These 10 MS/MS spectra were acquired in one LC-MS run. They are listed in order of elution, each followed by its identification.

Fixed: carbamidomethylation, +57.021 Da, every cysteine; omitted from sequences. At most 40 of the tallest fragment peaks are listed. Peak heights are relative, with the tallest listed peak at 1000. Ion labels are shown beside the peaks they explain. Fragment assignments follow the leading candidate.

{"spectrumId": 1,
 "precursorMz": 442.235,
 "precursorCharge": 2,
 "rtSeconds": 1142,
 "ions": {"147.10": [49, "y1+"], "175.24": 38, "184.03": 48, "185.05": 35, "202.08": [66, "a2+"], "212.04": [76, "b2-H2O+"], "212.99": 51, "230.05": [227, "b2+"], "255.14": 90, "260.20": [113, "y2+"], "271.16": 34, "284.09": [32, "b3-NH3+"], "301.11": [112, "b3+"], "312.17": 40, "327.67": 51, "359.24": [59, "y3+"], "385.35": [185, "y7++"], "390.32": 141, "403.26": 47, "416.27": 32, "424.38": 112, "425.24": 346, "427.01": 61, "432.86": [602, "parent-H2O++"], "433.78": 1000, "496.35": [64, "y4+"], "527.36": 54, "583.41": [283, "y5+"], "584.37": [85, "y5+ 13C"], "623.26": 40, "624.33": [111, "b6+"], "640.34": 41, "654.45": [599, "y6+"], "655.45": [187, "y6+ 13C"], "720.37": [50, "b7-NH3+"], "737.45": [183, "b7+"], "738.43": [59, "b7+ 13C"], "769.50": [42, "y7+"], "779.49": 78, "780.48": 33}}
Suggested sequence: NDASHVIK
Estimated confidence: confident
Alternatives: none close
Source protein: Peptide/nickel transport system substrate-binding protein (HNR31_003347, A0A7V9Z9G4) | Protein positions: 148-155 | Order not fixed by the main ion series: none

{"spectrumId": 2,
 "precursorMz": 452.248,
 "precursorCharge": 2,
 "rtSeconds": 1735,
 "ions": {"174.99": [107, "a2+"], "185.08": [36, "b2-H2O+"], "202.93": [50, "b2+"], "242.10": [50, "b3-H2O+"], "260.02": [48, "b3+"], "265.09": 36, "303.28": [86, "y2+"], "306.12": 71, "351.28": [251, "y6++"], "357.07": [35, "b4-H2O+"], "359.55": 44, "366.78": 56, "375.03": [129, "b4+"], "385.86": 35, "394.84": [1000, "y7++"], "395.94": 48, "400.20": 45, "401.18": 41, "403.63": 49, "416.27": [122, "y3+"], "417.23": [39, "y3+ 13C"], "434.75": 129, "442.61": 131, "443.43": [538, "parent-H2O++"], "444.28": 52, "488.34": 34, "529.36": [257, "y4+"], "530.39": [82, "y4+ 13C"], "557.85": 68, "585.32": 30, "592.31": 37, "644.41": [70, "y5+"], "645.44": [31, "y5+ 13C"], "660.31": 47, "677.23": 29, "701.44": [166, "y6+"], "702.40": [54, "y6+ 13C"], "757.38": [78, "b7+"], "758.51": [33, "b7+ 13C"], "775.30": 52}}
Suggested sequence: DSGDLLRK
Estimated confidence: confident
Alternatives: none close
Source protein: Prolyl 4-hydroxylase alpha subunit Fe(2+) 2OG dioxygenase domain-containing protein (HNR31_002374, A0A7V9Z7P5) | Protein positions: 103-110 | Order not fixed by the main ion series: none

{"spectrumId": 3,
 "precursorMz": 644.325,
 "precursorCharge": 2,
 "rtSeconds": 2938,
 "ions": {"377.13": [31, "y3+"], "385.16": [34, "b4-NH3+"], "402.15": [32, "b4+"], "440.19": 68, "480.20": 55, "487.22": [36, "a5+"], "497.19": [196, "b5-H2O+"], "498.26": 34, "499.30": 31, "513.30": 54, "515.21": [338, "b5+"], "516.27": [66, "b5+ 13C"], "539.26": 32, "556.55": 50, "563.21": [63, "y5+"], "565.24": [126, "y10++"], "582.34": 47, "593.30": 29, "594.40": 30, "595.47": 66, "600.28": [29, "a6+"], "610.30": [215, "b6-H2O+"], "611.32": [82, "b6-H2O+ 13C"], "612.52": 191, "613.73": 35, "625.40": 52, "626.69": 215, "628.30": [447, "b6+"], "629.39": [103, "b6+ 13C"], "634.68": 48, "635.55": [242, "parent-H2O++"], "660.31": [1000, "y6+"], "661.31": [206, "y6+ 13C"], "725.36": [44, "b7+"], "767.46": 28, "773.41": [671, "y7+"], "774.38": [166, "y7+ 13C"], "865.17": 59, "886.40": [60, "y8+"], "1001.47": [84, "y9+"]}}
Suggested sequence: GTQDILPGETEK
Estimated confidence: confident
Alternatives: none close
Source protein: Histidine--tRNA ligase (hisS, A0A7V9Z440) | Protein positions: 8-19 | Order not fixed by the main ion series: G1-T2, G8-E9, T10-K12

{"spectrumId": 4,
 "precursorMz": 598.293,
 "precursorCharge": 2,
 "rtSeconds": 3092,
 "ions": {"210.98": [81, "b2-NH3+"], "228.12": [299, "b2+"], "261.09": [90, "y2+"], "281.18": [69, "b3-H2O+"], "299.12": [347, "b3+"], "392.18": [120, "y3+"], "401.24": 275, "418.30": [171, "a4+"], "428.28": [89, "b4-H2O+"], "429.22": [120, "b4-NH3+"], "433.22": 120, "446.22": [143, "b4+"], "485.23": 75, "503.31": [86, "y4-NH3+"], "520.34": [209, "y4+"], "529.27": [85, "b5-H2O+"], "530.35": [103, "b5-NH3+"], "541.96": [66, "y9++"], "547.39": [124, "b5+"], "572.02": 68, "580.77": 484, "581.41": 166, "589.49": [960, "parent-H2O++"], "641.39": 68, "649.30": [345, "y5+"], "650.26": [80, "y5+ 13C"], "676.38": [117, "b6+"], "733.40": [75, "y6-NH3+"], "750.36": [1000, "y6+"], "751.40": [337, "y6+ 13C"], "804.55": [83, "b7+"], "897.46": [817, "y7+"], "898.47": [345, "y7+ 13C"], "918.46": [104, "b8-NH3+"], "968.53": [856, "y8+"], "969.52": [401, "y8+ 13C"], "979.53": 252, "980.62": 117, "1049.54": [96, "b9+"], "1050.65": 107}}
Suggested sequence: LNAFTEQMNK
Estimated confidence: confident
Alternatives: none close
Source protein: 2-(1,2-epoxy-1,2-dihydrophenyl)acetyl-CoA isomerase (HNR31_001946, A0A7V9Z749) | Protein positions: 24-33 | Order not fixed by the main ion series: none

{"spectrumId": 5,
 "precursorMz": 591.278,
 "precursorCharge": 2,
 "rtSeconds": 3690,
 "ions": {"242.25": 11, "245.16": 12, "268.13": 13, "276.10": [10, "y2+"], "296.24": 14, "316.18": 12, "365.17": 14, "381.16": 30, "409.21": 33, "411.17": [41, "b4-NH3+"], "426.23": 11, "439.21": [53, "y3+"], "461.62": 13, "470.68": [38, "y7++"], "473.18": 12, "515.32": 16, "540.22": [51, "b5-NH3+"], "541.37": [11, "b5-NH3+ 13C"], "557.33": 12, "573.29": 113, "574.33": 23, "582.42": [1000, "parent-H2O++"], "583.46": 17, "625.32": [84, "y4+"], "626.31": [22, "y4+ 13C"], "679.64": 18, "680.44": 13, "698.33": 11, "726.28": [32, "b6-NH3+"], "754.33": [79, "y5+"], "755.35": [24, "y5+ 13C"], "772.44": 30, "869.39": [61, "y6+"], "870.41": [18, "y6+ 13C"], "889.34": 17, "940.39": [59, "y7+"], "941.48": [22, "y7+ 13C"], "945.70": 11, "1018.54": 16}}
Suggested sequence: QLADEWYEK
Estimated confidence: confident
Alternatives: none close
Source protein: Proline--tRNA ligase (proS, A0A7W0BYY8) | Protein positions: 487-495 | Order not fixed by the main ion series: Q1-L2, E8-K9

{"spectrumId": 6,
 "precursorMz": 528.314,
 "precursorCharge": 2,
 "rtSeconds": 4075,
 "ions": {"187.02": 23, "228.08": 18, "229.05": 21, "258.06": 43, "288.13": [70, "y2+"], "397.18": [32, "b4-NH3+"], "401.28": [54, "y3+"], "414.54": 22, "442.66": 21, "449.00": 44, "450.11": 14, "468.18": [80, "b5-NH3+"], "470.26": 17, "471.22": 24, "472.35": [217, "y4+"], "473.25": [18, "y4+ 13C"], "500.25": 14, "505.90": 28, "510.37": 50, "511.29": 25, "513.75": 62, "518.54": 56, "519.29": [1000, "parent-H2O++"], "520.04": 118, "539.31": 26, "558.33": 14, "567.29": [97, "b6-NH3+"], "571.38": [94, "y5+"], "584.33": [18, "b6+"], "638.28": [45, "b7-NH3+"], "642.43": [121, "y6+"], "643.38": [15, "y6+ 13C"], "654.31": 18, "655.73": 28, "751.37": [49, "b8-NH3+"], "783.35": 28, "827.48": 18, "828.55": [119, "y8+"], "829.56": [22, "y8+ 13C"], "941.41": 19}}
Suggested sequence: QVGEAVAILR
Estimated confidence: confident
Alternatives: none close
Source protein: Large ribosomal subunit protein uL22 (rplV, A0A7W0C041) | Protein positions: 28-37 | Order not fixed by the main ion series: Q1-V2, G3-E4, L9-R10

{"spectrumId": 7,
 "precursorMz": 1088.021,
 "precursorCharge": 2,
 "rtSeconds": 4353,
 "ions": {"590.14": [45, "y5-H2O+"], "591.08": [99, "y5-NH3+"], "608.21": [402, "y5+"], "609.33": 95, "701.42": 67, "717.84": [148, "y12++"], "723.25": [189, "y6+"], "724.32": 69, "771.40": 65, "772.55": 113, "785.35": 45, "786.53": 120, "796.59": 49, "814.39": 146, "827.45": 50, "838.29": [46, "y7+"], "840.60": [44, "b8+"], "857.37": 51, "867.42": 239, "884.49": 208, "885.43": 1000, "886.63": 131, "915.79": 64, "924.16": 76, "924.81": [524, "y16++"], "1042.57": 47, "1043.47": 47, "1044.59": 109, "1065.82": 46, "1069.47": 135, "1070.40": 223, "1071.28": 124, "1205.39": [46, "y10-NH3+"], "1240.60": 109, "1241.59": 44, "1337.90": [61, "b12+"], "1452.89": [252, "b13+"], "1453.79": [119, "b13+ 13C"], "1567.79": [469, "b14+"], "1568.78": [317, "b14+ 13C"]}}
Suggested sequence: LVDVAQDVIVREDDCGTDR
Estimated confidence: probable
Alternatives: none close
Source protein: DNA-directed RNA polymerase subunit beta' (rpoC, A0A7V9Z9X7) | Protein positions: 804-822 | Order not fixed by the main ion series: L1-D3, V4-D7, I9-E12, C15-R19

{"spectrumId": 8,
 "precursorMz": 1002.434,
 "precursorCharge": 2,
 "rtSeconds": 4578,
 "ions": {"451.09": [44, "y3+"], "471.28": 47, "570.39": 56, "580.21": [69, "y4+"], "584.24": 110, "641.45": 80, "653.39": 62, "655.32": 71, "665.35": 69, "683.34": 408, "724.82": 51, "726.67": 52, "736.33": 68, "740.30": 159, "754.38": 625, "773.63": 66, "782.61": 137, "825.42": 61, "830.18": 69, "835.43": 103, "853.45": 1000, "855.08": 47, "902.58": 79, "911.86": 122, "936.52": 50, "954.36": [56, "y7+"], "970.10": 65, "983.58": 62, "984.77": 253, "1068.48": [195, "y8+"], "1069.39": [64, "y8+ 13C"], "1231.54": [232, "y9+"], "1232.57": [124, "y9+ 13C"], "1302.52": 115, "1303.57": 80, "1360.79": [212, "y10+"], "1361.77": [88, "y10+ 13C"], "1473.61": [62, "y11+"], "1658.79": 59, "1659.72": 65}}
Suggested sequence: AGTDDALEYNM(+15.99)NLEFER
Estimated confidence: confident
Alternatives: none close
Source protein: Aconitate hydratase (HNR31_003237, A0A7V9Z9G2) | Protein positions: 137-153 | Order not fixed by the main ion series: A1-A6, M11-L13, F15-R17

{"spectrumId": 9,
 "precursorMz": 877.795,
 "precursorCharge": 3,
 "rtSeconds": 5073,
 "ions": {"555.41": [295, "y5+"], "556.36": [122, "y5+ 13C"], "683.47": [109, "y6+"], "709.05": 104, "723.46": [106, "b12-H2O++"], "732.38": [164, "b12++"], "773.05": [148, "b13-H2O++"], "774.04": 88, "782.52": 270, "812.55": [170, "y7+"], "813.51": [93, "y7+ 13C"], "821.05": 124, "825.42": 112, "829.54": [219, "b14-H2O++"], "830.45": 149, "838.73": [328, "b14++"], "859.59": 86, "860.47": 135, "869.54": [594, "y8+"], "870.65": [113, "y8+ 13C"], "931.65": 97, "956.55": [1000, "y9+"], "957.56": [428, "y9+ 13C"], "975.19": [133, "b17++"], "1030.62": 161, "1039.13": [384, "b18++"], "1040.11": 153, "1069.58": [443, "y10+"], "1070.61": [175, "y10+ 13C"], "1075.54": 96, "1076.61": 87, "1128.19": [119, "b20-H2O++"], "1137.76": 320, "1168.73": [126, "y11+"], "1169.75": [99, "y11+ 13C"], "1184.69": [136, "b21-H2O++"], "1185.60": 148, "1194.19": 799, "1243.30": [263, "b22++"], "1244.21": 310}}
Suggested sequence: MKELQTAEQFQEVISGEQPVIVK
Estimated confidence: probable
Alternatives: none close
Source protein: Thioredoxin (HNR31_001742, A0A7W0BXW1) | Protein positions: 1-23 | Order not fixed by the main ion series: M1-E12, P19-V22

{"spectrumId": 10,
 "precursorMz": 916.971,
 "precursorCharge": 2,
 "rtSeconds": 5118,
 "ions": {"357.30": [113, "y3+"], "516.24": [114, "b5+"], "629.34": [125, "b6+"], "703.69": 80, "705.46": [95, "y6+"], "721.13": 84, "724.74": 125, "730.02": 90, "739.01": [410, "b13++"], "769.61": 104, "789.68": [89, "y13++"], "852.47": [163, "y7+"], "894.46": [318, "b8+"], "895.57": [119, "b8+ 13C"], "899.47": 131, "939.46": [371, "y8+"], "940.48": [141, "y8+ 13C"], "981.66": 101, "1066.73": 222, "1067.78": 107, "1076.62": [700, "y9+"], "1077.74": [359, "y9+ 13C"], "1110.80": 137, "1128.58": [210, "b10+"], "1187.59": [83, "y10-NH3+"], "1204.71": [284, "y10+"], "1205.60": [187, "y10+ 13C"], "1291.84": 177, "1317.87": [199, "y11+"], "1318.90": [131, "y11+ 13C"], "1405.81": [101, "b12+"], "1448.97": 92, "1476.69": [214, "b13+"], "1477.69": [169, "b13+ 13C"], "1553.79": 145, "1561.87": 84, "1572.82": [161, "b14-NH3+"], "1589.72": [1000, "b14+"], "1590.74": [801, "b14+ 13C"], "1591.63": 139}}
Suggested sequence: AAIEMLQHSFYNALPK
Estimated confidence: confident
Alternatives: none close
Source protein: Glucose-6-phosphate isomerase (pgi, A0A7W0BZ26) | Protein positions: 90-105 | Order not fixed by the main ion series: A1-I3, E4-M5, Y11-N12, P15-K16

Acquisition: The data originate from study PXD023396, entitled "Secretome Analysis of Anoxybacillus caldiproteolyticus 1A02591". Sampled organism(s): Thermaerobacillus caldiproteolyticus. Sample details: strain: 1A02591; material: culture supernatant (secretome); medium: casein medium (0.3% casein, 0.2% yeast extract, artificial seawater, pH 7.5); time: 12 h growth at 55°C; extract: TCA/acetone precipitated proteins, trypsin digest; genome: JAEILW000000000. Digestion: trypsin. The fragmentation method was CID, and the measurements were made on LTQ Orbitrap Elite. Fragment masses are of low resolution, good to about 0.5 m/z.